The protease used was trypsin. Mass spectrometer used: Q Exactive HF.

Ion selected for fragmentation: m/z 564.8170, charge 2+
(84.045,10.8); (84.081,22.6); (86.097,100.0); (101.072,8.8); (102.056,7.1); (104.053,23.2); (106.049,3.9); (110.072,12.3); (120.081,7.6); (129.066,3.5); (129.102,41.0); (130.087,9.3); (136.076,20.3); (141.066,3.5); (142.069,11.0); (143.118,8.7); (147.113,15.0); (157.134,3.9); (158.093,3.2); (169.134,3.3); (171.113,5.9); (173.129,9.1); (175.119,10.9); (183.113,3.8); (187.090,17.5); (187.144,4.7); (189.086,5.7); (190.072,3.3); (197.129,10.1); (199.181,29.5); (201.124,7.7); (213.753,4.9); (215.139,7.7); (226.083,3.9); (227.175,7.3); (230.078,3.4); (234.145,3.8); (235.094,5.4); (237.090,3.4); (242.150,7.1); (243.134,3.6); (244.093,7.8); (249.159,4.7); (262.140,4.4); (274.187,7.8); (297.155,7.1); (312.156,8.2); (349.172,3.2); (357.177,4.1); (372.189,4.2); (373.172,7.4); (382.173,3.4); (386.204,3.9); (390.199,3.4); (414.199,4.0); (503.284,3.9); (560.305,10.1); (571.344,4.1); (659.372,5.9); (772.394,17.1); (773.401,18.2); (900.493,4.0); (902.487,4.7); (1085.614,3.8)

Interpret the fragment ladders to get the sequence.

The precursor is at m/z 564.8170, its charge is 2+, and its neutral mass is 1127.619 Da.

y series (read from the C-terminus; start 19.018, water plus a proton):
y1 147.113: +128.095 = K
y2 262.140: +115.027 = D
y3 390.199: +128.059 = Q
y4 503.284: +113.085 = L/I
y5 560.305: +57.021 = G
y6 659.372: +99.067 = V
From the final y ion to the whole peptide (MH+): 469.25 = residues left unassigned

Together the steps give [469.25]VGLQDK, with each open stretch written as its mass. L = Leu or Ile.

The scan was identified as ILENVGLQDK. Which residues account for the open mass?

- ILEN: calculated 469.254, observed 469.25
The peptide's calculated mass is 1127.619 Da.

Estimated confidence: very high
Fragment annotation: 84.045 imm E-H2O, 84.081 imm K-NH3, 86.097 imm L/I, 101.072 imm Q, 102.056 imm E, 129.102 y1-H2O, 130.087 y1-NH3, 147.113 y1, 199.181 a2, 227.175 b2, 262.140 y2, 357.177 LEN internal, 372.189 y3-H2O, 373.172 y3-NH3, 390.199 y3, 414.199 GLQD internal, 503.284 y4, 560.305 y5, 659.372 y6